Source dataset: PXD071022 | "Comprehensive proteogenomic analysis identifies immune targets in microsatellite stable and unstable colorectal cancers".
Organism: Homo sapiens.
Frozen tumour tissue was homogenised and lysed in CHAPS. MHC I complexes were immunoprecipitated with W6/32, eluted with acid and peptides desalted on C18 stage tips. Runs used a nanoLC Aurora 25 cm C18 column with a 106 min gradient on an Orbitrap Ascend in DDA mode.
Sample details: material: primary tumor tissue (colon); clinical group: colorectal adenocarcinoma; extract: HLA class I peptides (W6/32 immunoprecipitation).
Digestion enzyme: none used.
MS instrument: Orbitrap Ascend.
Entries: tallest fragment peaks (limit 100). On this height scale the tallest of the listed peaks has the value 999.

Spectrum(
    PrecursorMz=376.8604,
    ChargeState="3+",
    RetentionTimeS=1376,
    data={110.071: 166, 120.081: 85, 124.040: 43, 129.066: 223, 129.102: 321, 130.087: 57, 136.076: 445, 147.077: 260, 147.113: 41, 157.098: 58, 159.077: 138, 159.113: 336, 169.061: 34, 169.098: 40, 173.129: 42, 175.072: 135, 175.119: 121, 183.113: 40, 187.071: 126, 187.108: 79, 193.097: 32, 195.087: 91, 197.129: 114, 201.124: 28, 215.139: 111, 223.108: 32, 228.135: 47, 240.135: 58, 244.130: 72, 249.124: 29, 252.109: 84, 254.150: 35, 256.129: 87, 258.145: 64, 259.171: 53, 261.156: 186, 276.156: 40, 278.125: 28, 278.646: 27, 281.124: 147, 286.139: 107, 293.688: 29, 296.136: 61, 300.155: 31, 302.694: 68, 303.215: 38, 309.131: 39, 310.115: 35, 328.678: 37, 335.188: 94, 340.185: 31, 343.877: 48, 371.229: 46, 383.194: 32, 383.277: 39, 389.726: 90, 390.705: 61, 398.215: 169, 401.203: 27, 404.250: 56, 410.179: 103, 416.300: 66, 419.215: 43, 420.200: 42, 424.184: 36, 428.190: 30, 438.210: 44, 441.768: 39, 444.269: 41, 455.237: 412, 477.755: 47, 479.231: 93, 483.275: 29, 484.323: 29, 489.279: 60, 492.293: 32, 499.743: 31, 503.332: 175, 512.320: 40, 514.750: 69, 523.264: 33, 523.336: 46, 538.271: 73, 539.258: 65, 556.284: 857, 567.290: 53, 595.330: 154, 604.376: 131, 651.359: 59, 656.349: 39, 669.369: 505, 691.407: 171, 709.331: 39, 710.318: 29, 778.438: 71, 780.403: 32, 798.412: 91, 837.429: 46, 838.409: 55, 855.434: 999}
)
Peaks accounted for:
m/z 855.434: y8
m/z 556.284: y5
m/z 669.369: y6
m/z 455.237: y4
m/z 159.113: internal SV-CO
m/z 129.102: y1-H2O
m/z 147.077: a2
m/z 261.156: y2
m/z 398.215: y3
m/z 110.071: H immonium
m/z 159.077: internal TG
m/z 175.072: b2
m/z 187.071: internal GE
m/z 197.129: internal IT-H2O
m/z 215.139: internal IT
m/z 286.139: internal VGE
m/z 410.179: internal TGHN
m/z 335.188: y6^2
m/z 798.412: y7
m/z 195.087: internal GH
m/z 256.129: b3-H2O
m/z 252.109: internal HN
m/z 187.108: internal SV
m/z 538.271: y5-H2O
m/z 244.130: y2-NH3
m/z 539.258: y5-NH3
m/z 390.705: y7-H2O^2
m/z 296.136: internal TGH
m/z 651.359: y6-H2O
m/z 157.098: internal VG
m/z 130.087: y1-NH3
m/z 838.409: y8-NH3
m/z 477.755: y9^2
m/z 837.429: y8-H2O
m/z 438.210: y4-NH3
m/z 419.215: y8-H2O^2
m/z 147.113: y1
m/z 169.098: internal SV-H2O
m/z 309.131: internal GHN
m/z 169.061: internal GE-H2O
m/z 780.403: y7-H2O
m/z 300.155: internal GEI
m/z 278.125: internal TGH-H2O
m/z 401.203: internal GEIT
m/z 278.646: y5^2
Likeliest peptide: SSVGEITGHNK, probability 0.99
Formula: C46H77N15O18 | Monoisotopic mass: 1127.5571 Da | Precursor error: +2.0 ppm | Intensity explained: 64% | Source protein: WD repeat-containing protein 1 (WDR1, O75083) | Position in protein: 137-147 | Species: Homo sapiens | Precursor neutral mass: 1127.559 Da | Order not fixed by the main ion series: none